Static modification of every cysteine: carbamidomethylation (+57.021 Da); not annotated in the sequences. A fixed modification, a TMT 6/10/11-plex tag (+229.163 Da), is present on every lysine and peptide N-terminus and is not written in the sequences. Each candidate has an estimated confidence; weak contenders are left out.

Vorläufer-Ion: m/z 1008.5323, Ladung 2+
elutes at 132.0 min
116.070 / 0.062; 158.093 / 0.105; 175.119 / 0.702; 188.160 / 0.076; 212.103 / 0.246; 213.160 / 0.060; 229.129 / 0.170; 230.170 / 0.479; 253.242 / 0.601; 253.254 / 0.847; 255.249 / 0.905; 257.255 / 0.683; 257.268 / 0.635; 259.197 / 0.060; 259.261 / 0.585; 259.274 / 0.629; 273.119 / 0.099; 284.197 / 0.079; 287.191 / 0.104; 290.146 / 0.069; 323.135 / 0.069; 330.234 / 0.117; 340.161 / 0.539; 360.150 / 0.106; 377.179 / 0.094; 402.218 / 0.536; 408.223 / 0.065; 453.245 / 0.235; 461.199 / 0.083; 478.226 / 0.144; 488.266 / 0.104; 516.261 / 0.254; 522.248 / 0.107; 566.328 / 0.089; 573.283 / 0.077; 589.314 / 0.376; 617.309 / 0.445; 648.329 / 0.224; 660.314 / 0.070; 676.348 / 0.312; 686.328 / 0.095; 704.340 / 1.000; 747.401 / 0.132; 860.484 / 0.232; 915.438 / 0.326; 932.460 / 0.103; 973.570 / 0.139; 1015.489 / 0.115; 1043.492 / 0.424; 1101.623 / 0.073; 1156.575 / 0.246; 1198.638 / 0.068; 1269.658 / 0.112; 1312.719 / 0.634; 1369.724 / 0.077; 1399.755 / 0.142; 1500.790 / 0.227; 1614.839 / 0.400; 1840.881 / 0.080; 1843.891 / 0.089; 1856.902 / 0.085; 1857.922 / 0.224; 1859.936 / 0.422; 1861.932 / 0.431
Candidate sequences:
- GDNTSPNQLLVAVTSDR, probability 99%
Modified residues: only the fixed ones
Formula: C81[13C]4H143N24[15N]O31
Precursor error: +0.7 ppm
Backbone bonds with an ion: 14 of 16
Neutral mass: 2015.050 Da
Order not fixed by the main ion series: P6-N7, A12-V13
Explained peaks:
| m/z | ion |
|---|---|
| 175.119 | y(1) |
| 290.146 | y(2) |
| 377.179 | y(3) |
| 478.226 | y(4) |
| 648.329 | y(6) |
| 747.401 | y(7) |
| 860.484 | y(8) |
| 973.570 | y(9) |
| 1101.623 | y(10) |
| 1312.719 | y(12) |
| 1399.755 | y(13) |
| 1500.790 | y(14) |
| 1614.839 | y(15) |
| 287.191 | b(1) |
| 402.218 | b(2) |
| 516.261 | b(3) |
| 617.309 | b(4) |
| 704.340 | b(5) |
| 915.438 | b(7) |
| 1043.492 | b(8) |
| 1156.575 | b(9) |
| 1269.658 | b(10) |
| 158.093 | y(1)-NH3 |
| 273.119 | y(2)-NH3 |
| 360.150 | y(3)-NH3 |
| 461.199 | y(4)-NH3 |
| 1198.638 | y(11)-NH3 |
| 686.328 | b(5)-H2O |
| 259.197 | a(1) |
| 488.266 | a(3) |
| 589.314 | a(4) |
| 676.348 | a(5) |
| 212.103 | internal PN |
| 213.160 | internal LV |
| 284.197 | internal LVA |
| 340.161 | internal PNQ |
| 453.245 | internal PNQL |
| 566.328 | internal PNQLL |
| 230.170 | whole tag |

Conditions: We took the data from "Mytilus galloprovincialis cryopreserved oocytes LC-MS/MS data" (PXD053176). The sample was prepared from Mytilus galloprovincialis. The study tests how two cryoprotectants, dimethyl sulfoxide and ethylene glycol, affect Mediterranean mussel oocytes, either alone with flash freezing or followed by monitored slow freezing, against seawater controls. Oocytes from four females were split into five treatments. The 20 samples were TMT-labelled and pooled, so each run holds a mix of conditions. Experimental condition: material: oocytes; multiplexed conditions: seawater control, DMSO 1.5 M, ethylene glycol 1.5 M, each cryoprotectant with flash freezing or monitored slow freezing; fraction: 4. The enzyme used for digestion was trypsin. Instrument = LTQ Orbitrap Elite.